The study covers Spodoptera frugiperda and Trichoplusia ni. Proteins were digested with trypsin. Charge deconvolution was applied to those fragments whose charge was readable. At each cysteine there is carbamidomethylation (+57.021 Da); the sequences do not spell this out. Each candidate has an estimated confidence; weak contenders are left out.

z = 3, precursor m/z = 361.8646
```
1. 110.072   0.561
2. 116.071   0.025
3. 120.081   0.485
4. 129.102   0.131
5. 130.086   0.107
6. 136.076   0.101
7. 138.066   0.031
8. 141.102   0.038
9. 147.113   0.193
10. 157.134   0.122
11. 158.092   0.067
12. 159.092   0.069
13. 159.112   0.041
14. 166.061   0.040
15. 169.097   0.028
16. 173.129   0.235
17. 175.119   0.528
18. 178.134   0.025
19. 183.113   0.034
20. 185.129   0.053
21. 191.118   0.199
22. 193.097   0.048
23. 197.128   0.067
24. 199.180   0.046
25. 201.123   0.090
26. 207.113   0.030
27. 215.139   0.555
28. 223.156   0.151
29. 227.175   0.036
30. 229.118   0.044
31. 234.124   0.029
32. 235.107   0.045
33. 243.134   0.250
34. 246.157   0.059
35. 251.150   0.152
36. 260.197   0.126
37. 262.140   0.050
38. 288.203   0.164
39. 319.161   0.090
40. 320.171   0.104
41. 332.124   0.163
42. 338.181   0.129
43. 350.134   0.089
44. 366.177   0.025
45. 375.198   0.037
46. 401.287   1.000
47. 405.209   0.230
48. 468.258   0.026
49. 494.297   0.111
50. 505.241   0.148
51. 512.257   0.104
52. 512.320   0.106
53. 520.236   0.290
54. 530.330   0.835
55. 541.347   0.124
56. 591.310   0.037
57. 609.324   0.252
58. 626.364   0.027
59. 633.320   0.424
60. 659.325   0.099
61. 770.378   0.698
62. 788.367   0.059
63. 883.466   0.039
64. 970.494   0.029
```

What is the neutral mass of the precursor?
A neutral mass of 1082.572 Da follows from (m/z − 1.00728) × 3.

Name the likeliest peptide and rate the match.
LSLHIDTER, 99%

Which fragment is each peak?
mz,ion
110.072,immonium H
158.092,y1-NH3
173.129,a2
175.119,y1
183.113,b2-H2O
201.123,b2
320.171,internal SLH-H2O
338.181,internal SLH
366.177,internal HID
405.209,y3
520.236,y4
633.320,y5
770.378,y6
883.466,y7
970.494,y8